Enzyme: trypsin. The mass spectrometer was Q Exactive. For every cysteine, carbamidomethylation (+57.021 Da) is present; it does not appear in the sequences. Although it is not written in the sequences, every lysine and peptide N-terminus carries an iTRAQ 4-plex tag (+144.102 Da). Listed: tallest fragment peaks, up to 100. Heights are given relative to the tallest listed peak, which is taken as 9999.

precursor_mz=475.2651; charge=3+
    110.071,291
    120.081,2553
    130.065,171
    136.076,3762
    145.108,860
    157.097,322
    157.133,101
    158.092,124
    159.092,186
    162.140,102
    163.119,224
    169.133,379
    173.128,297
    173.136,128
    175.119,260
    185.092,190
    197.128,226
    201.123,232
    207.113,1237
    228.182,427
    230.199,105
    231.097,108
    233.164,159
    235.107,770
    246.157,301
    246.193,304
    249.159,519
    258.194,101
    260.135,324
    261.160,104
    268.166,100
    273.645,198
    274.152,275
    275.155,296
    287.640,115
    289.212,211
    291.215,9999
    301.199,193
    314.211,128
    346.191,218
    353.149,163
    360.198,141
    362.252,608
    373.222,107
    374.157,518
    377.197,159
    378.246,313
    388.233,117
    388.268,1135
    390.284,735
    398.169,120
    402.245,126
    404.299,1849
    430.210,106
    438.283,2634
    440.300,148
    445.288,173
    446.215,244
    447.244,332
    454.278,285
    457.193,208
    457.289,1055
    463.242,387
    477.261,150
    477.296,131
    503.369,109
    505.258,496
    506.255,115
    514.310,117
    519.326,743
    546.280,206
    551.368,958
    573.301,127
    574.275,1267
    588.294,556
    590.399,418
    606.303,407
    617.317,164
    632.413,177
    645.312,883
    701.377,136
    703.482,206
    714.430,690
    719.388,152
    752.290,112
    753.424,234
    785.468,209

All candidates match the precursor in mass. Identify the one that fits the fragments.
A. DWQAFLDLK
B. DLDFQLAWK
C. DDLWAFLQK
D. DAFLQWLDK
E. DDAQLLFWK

DWQAFLDLK, choice A. b and y ions matched in the spectrum: 8 for A, 4 for B, 2 for C, 4 for D and 3 for E.

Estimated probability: 0.99
Ions assigned:
120.081  Imm-F
145.108  intact tag
159.092  Imm-W
260.135  b1
291.215  y1
404.299  y2
446.215  b2
519.326  y3
546.280  a3
574.275  b3
617.317  a4
632.413  y4
645.312  b4